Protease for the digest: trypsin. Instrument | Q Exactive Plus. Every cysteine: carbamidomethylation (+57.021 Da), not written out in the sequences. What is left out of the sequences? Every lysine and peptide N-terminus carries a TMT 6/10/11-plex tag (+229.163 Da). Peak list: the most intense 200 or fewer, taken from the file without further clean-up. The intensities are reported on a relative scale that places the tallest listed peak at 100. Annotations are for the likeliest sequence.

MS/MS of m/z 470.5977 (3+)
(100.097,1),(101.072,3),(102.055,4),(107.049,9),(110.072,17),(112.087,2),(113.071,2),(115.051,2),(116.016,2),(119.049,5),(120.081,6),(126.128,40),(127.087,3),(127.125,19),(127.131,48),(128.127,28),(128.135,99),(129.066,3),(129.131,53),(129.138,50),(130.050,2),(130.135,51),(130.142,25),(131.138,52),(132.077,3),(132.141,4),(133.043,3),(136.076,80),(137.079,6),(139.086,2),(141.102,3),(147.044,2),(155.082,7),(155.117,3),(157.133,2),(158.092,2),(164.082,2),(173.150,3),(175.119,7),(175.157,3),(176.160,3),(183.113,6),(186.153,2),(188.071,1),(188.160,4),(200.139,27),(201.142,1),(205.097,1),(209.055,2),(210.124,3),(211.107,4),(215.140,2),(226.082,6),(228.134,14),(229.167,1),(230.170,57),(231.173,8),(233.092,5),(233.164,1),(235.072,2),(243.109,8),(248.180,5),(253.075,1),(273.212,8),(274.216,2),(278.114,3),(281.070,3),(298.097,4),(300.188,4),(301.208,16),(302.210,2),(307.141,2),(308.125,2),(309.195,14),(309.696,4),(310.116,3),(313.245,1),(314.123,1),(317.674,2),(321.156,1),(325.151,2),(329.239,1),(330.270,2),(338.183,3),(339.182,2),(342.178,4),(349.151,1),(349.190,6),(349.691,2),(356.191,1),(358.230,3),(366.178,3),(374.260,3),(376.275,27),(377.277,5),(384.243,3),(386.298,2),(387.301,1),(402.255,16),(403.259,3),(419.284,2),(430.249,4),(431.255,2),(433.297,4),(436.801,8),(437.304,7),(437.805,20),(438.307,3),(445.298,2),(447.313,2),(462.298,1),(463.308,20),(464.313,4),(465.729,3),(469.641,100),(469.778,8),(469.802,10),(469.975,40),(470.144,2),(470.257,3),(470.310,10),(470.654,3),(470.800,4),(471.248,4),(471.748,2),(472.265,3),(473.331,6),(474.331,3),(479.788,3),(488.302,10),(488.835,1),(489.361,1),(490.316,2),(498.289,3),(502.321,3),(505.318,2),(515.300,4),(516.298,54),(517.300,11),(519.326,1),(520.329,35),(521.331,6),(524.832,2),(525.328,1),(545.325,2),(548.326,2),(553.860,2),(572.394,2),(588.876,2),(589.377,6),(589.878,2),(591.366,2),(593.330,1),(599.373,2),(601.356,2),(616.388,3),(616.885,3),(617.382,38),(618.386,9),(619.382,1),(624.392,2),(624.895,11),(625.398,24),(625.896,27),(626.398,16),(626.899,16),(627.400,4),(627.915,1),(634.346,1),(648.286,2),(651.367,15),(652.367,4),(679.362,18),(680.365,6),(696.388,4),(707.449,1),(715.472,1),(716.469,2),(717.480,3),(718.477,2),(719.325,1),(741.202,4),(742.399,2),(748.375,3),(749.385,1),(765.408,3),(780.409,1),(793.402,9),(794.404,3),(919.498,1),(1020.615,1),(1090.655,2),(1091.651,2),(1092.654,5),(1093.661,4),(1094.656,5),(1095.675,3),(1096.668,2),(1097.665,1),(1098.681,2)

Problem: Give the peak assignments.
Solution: y1 +K at 376.275 | y2 +S at 463.308 | y3 +G at 520.329 | y4 +P at 617.382 | y4++ at 309.195 | b1 +A at 301.208 | b2 +T at 402.255 | b3 +N at 516.298 | b4 +Y at 679.362 | b5 +N at 793.402 | y2-H2O at 445.298 | y3-H2O at 502.321 | y4-H2O at 599.373 | y4-H2O++ at 300.188 | b2-H2O at 384.243 | b3-H2O at 498.289 | a1 at 273.212 | a2 at 374.260 | a3 at 488.302 | a4 at 651.367 | a5 at 765.408 | internal PG-CO at 127.087 | internal PG at 155.082 | internal NY at 278.114 | Y immonium at 136.076 | whole tag at 230.170 | reporter at 126.128 | reporter at 127.125 | reporter at 127.131 | reporter at 128.127 | reporter at 128.135 | reporter at 129.131 | reporter at 129.138 | reporter at 130.135 | reporter at 130.142 | reporter at 131.138 | reporter isotope at 132.141 | Y immonium isotope at 137.079 | whole tag isotope at 231.173 | a1 isotope at 274.216 | b1 isotope at 302.210 | y4++ isotope at 309.696 | y1 isotope at 377.277 | b2 isotope at 403.259 | y2 isotope at 464.313 | b3 isotope at 517.300 | y3 isotope at 521.331 | y4 isotope at 618.386 | a4 isotope at 652.367 | b4 isotope at 680.365 | b5 isotope at 794.404

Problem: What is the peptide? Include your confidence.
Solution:
1) ATNYNPGSK: 0.99

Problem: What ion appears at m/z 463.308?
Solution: m/z 463.308, ion y2, the last 2 residues (SK), charge 1+.

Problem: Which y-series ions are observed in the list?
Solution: y1, y2, y3 and y4.

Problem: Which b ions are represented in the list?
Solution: b1, b2, b3, b4 and b5.